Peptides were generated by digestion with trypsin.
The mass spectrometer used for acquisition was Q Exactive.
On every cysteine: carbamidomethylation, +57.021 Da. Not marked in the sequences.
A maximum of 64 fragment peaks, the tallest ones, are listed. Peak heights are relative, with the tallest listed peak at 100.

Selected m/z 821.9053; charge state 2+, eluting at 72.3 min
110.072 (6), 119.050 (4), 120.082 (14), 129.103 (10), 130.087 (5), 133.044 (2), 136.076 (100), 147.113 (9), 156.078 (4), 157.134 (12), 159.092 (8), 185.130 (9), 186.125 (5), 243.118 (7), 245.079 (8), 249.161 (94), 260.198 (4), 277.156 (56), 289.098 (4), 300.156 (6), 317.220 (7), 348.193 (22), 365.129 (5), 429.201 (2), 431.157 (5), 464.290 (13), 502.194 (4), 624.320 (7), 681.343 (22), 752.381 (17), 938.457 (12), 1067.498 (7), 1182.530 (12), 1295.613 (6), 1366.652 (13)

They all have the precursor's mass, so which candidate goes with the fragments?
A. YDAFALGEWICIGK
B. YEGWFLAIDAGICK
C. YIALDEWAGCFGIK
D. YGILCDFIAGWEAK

C, namely YIALDEWAGCFGIK. Matching b and y ions: 2 for A, 1 for B, 14 for C and 1 for D.

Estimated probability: 99%
Fragment ions: 120.082 is imm. F, 129.103 is y1-18, 130.087 is y1-17, 133.044 is imm. C(cam), 136.076 is imm. Y, 147.113 is y1, 157.134 is internal-IA-28, 159.092 is imm. W, 185.130 is internal-IA, 245.079 is internal-DE, 249.161 is a2, 260.198 is y2, 277.156 is b2, 289.098 is internal-AGC, 300.156 is internal-ALD, 317.220 is y3, 348.193 is b3, 365.129 is internal-GCF, 429.201 is internal-ALDE, 431.157 is internal-DEW, 464.290 is y4, 502.194 is internal-DEWA, 624.320 is y5, 681.343 is y6, 752.381 is y7, 938.457 is y8, 1067.498 is y9, 1182.530 is y10, 1295.613 is y11, 1366.652 is y12